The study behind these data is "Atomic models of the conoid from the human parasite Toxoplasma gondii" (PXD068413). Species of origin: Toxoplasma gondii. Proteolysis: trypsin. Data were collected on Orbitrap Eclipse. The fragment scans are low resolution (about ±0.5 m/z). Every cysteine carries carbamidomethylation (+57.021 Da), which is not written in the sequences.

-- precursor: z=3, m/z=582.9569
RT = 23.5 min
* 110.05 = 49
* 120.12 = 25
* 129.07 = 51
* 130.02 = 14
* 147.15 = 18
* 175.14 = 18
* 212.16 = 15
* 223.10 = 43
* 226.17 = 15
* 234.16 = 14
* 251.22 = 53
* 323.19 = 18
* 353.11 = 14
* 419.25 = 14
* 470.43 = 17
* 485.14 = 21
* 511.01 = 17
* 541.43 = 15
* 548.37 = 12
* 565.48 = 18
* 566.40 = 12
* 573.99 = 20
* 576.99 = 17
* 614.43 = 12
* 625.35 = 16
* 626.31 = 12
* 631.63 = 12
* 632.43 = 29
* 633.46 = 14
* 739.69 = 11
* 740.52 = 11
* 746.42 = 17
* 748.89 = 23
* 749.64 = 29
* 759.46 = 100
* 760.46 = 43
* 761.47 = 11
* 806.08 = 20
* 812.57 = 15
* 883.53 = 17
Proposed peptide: HLSFFNNKPNENASK
Match confidence: firm
Chemical formula: C77H115N23O24; Mass error: +0.2 ppm; Share of listed intensity explained: 52%; Cleavages seen: 7 of 14; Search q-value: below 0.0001; Neutral mass: 1745.849 Da; Residues the ladder does not order: H1-L2, S3-N6, N7-K8, P9-N10, N12-A13
Matched peaks:
* 110.05 = 49 "imm. H"
* 120.12 = 25 "imm. F"
* 129.07 = 51 "y(1)-H2O"
* 130.02 = 14 "n/a"
* 147.15 = 18 "y(1)"
* 175.14 = 18 "n/a"
* 212.16 = 15 "n/a"
* 223.10 = 43 "a(2)"
* 226.17 = 15 "n/a"
* 234.16 = 14 "y(2)"
* 251.22 = 53 "b(2)"
* 323.19 = 18 "n/a"
* 353.11 = 14 "n/a"
* 419.25 = 14 "y(4)"
* 470.43 = 17 "n/a"
* 485.14 = 21 "n/a"
* 511.01 = 17 "n/a"
* 541.43 = 15 "n/a"
* 548.37 = 12 "y(5)"
* 565.48 = 18 "n/a"
* 566.40 = 12 "n/a"
* 573.99 = 20 "n/a"
* 576.99 = 17 "p-H2O(3+)"
* 614.43 = 12 "b(5)-H2O"
* 625.35 = 16 "n/a"
* 626.31 = 12 "n/a"
* 631.63 = 12 "n/a"
* 632.43 = 29 "n/a"
* 633.46 = 14 "n/a"
* 739.69 = 11 "n/a"
* 740.52 = 11 "n/a"
* 746.42 = 17 "b(6)"
* 748.89 = 23 "n/a"
* 749.64 = 29 "n/a"
* 759.46 = 100 "y(7)"
* 760.46 = 43 "y(7)+i"
* 761.47 = 11 "n/a"
* 806.08 = 20 "n/a"
* 812.57 = 15 "n/a"
* 883.53 = 17 "n/a"